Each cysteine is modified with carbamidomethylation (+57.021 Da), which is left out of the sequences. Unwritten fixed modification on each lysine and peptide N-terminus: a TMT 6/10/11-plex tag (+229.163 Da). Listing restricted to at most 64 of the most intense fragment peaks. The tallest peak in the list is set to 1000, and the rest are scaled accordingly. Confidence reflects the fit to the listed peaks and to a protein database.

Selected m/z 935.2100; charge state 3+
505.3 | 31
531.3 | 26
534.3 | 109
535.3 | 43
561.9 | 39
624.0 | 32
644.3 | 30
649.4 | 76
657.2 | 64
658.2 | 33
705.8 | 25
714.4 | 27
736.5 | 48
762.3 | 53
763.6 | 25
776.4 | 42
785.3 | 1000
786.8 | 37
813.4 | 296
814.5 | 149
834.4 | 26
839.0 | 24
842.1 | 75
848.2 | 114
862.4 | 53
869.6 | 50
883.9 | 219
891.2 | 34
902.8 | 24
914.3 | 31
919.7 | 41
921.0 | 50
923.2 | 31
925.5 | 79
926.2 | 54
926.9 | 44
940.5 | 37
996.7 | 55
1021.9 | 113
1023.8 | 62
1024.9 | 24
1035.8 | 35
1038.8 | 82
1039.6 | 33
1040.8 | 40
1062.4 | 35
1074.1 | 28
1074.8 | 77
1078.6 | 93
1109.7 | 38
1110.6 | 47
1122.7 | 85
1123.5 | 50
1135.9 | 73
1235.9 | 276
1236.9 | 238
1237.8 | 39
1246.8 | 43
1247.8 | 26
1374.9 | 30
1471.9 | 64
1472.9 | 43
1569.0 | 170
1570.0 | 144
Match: LAQN(deam)GVPIVLPPGAHAIYIDTGK (85%); else LAQ(deam)NGVPIVLPPGAHAIYIDTGK (10%)
Too few site-determining ions to place the modification firmly.
Molecular formula: C124[13C]8H213N29[15N]2O35 | Calculated mass: 2802.6049 Da | Error: +1.1 ppm | Matched intensity: 72% | Bonds covered: 15 of 22 | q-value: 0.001 | Protein: Tryptophanase (PAPYR_1484, A0ABQ8UYJ3) | Organism: Paratrimastix pyriformis | Neutral mass: 2802.608 Da
Identified fragments (first sequence):
534.3	y_3
535.3	y_3 iso1
649.4	y_4
714.4	b_5
736.5	y_12++
762.3	y_5
785.3	y_13++
813.4	b_6
814.5	b_6 iso1
848.2	b_15++
883.9	b_16++
891.2	y_15++
925.5	y_6
1021.9	b_18++
1023.8	b_8
1024.9	b_8 iso1
1038.8	y_7
1039.6	y_7 iso1
1074.1	y_19++
1109.7	y_8
1122.7	b_9
1235.9	b_10
1236.9	b_10 iso1
1246.8	y_9
1247.8	y_9 iso1
1374.9	y_11
1471.9	y_12
1472.9	y_12 iso1
1569.0	y_13
1570.0	y_13 iso1

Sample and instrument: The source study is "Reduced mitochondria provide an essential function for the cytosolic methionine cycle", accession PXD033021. Species: Paratrimastix pyriformis. Experimental condition: material: cells; tmt channels: differential centrifugation subcellular fractions (LOPIT). The protease used was trypsin. Tandem mass spectra were obtained on Orbitrap Fusion by means of CID fragmentation. Fragment tolerance: 0.5 m/z.